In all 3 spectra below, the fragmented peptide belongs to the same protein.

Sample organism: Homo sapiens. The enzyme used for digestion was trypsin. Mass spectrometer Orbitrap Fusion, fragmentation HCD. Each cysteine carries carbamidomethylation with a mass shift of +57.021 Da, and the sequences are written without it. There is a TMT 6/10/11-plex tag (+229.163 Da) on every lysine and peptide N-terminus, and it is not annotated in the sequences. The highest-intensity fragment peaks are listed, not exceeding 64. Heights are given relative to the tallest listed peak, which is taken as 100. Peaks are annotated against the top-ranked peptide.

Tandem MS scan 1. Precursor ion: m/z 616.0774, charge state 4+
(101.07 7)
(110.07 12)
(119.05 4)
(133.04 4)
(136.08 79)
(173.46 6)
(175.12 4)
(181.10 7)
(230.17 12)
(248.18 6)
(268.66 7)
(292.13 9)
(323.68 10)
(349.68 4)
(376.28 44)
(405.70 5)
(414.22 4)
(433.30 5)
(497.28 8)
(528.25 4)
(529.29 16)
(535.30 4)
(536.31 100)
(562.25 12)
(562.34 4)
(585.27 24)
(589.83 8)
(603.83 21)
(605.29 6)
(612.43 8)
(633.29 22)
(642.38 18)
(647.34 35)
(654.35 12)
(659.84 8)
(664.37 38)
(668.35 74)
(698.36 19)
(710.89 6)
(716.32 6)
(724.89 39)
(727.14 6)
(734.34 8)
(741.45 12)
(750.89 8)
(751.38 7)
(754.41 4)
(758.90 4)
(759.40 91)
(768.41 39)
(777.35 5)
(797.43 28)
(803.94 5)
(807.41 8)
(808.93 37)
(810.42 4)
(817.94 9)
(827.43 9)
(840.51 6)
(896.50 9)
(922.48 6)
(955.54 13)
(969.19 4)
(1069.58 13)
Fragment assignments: y(1) +K (376.28), y(2) +C (536.31), y(2)^2 (268.66), y(3) +Q (664.37), y(4) +Y (827.43), y(4)^2 (414.22), b(3) +NGQ (529.29), b(4) +L (642.38), b(5) +V (741.45), b(6) +V (840.51), b(7) +D (955.54), b(8) +N (1069.58), b(9)^2 +H (603.83), b(10)^2 +E (668.35), b(11)^2 +I (724.89), b(12)^2 +S (768.41), b(13)^2 +V (817.94), y(3)-NH3 (647.34), y(4)-NH3^2 (405.70), b(10)-NH3^2 (659.84), b(12)-H2O^2 (759.40), b(13)-H2O^2 (808.93), internal YQ (292.13), imm Q (101.07), imm H (110.07), imm C(cam) (133.04), imm Y (136.08), whole tag (230.17)
Top candidate: NGQLVVDNHEISVYQCK [99%]

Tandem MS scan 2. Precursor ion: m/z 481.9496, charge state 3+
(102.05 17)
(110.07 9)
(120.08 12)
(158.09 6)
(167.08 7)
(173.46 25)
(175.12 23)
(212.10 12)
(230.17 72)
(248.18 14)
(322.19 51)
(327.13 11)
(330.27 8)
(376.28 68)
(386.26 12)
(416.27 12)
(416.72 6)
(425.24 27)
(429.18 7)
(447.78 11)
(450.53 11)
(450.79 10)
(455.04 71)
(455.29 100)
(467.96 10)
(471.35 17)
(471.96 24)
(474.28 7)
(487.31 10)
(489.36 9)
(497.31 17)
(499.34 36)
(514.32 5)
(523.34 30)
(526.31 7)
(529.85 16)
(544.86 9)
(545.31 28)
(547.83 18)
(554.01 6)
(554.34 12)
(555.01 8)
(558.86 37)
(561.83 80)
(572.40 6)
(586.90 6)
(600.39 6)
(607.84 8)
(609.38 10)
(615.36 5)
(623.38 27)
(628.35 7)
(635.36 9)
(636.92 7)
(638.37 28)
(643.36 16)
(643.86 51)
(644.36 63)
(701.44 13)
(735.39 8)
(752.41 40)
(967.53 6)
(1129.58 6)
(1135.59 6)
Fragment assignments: y(1) +R (175.12), y(2) +F (322.19), y(7)^2 (526.31), b(4)^2 (447.78), b(5)^2 +V (497.31), b(6)^2 +E (561.83), b(7)^2 +F (635.36), y(1)-NH3 (158.09), imm E (102.05), imm F (120.08), whole tag (230.17)
Top candidate: YKGSVEFR [99%]

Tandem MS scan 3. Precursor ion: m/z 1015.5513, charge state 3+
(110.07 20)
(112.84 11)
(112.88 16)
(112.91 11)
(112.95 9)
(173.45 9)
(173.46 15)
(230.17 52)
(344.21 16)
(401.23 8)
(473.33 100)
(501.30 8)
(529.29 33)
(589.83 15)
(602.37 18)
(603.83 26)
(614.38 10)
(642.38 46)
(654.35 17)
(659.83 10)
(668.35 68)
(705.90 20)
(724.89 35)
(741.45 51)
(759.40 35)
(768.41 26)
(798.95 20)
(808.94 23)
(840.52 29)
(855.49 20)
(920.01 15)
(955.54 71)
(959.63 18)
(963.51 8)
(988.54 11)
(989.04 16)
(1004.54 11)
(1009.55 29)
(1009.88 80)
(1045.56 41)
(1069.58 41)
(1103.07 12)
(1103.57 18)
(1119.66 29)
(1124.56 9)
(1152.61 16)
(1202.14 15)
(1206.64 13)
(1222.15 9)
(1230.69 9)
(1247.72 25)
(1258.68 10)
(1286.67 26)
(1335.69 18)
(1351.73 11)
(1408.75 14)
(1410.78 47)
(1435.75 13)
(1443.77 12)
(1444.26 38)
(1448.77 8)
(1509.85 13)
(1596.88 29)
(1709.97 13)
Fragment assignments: y(2) +PK (473.33), y(3) +E (602.37), y(4) +K (959.63), y(5) +C (1119.66), y(6) +Q (1247.72), y(7) +Y (1410.78), y(7)^2 (705.90), y(8) +V (1509.85), y(9) +S (1596.88), y(9)^2 (798.95), y(10) +I (1709.97), y(10)^2 (855.49), y(11)^2 +E (920.01), y(12)^2 +H (988.54), y(13)^2 +N (1045.56), y(14)^2 +D (1103.07), y(15)^2 +V (1152.61), y(16)^2 +V (1202.14), y(17)^2 +L (1258.68), b(1) +N (344.21), b(2) +G (401.23), b(3) +Q (529.29), b(4) +L (642.38), b(5) +V (741.45), b(6) +V (840.52), b(7) +D (955.54), b(8) +N (1069.58), b(9) +H (1206.64), b(9)^2 (603.83), b(10) +E (1335.69), b(10)^2 (668.35), b(11) +I (1448.77), b(11)^2 (724.89), b(12)^2 +S (768.41), b(15)^2 +VYQ (963.51), b(17)^2 +CK (1222.15), b(18)^2 +E (1286.67), y(6)-NH3 (1230.69), b(10)-NH3^2 (659.83), b(12)-H2O^2 (759.40), b(13)-H2O^2 (808.94), a(3) (501.30), a(4) (614.38), precursor-H2O^3 (1009.55), precursor-NH3^3 (1009.88), imm H (110.07), whole tag (230.17), y(12)^2+i (989.04), y(14)^2+i (1103.57)
Top candidate: NGQLVVDNHEISVYQCKEPK [99%]

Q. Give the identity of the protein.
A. Glyceraldehyde-3-phosphate dehydrogenase, testis-specific (GAPDHS, O14556).

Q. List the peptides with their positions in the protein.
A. YKGSVEFR (127-134), NGQLVVDNHEISVYQCK (135-151), NGQLVVDNHEISVYQCKEPK (135-154).

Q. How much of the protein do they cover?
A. Covered residues: 28/408 (7%).